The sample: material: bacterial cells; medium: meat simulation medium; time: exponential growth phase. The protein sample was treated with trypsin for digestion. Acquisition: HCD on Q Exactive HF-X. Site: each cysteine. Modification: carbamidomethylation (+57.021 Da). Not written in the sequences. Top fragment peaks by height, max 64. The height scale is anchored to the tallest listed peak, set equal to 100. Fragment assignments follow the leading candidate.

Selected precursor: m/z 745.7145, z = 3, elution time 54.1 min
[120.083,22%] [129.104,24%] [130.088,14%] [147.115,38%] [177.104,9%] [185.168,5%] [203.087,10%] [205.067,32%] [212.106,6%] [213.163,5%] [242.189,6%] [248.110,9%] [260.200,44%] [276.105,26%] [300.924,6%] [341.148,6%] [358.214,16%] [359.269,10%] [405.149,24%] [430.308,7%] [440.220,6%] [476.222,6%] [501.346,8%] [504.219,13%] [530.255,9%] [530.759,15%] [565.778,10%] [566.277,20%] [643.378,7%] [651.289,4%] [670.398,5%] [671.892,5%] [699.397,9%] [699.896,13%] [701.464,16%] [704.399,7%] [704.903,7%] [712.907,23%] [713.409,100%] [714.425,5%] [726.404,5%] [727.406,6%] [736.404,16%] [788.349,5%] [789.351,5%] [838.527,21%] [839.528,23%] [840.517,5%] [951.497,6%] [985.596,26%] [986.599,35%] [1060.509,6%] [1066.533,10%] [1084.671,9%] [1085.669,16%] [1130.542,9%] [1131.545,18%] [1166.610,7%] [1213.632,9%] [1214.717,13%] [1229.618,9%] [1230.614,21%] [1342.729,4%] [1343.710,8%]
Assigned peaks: 147.12 y1, 358.21 y3, 670.40 y7, 130.09 y1-NH3, 651.29 b6-H2O, 177.10 a2, 120.08 imm(F)
Potential peptides: {"GFFTESYTEDKFIAAGIPNK": "weak"}
Precursor neutral mass: 2234.122 Da